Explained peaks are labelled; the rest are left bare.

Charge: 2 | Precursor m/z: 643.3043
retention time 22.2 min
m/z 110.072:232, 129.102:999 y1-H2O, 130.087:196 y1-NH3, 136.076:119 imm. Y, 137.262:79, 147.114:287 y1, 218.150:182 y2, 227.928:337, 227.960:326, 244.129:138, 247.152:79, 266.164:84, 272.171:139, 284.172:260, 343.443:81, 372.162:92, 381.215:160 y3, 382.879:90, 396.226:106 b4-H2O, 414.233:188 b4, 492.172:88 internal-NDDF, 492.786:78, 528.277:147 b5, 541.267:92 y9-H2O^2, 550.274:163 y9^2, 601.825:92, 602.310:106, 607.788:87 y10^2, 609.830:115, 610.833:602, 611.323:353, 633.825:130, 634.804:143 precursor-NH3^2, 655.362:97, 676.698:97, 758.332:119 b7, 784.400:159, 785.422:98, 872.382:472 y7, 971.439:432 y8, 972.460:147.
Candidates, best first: {"ADKVNDDFYAK": "90%"}
PTMs: none
Molecular formula: C57H84N14O20
Monoisotopic mass: 1284.5986 Da
Cleavages seen: 9 of 10
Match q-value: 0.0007
Protein: Protein shisa-9 (Shisa9, Q9CZN4)
Neutral mass: 1284.594 Da

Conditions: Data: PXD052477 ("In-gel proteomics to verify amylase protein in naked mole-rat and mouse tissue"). The study's record names Mus musculus and Heterocephalus glaber. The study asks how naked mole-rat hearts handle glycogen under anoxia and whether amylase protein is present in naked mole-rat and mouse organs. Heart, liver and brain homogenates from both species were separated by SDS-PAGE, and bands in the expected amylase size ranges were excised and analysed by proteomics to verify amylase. Experimental condition: extract: in-gel tryptic digest. The proteins were cleaved with trypsin. Instrument: Orbitrap Exploris 480, HCD.